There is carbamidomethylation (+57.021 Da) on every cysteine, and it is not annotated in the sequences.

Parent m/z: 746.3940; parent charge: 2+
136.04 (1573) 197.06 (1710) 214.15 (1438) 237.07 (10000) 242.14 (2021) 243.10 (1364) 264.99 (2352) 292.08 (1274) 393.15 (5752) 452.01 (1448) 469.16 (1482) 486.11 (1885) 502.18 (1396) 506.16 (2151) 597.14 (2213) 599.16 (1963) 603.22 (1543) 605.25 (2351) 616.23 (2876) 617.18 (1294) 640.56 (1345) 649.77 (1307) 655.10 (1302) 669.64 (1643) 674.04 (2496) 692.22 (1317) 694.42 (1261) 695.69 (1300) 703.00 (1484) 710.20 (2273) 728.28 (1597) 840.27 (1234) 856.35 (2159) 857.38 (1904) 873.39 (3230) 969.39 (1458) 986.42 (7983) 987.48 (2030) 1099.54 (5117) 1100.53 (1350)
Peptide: TYQILQENNQIK
Assignment confidence: very strong, 99%
Modifications: none | Formula: C65H106N18O22 | Calculated mass: 1490.7729 Da | Mass error: +0.4 ppm | Matched intensity: 63% | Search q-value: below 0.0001 | Protein match: Phosphate acyltransferase (plsX, Q114K1)
Annotation:
mz,ion
136.04,imm. Y
237.07,a_2
242.14,y_2-H2O
264.99,b_2
393.15,b_3
502.18,y_4
506.16,b_4
599.16,y_5-NH3
616.23,y_5
617.18,y_5+i
695.69,y_11^2
728.28,y_6-NH3
856.35,y_7-NH3
873.39,y_7
969.39,y_8-NH3
986.42,y_8
987.48,y_8+i
1099.54,y_9
1100.53,y_9+i

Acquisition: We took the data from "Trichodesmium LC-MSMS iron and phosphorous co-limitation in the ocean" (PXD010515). Taxon: Trichodesmium erythraeum IMS101. Sample details: strain: IMS101. Enzyme used for proteolysis: trypsin. The data come from Orbitrap Fusion. Fragment masses are of low resolution, good to about 0.5 m/z.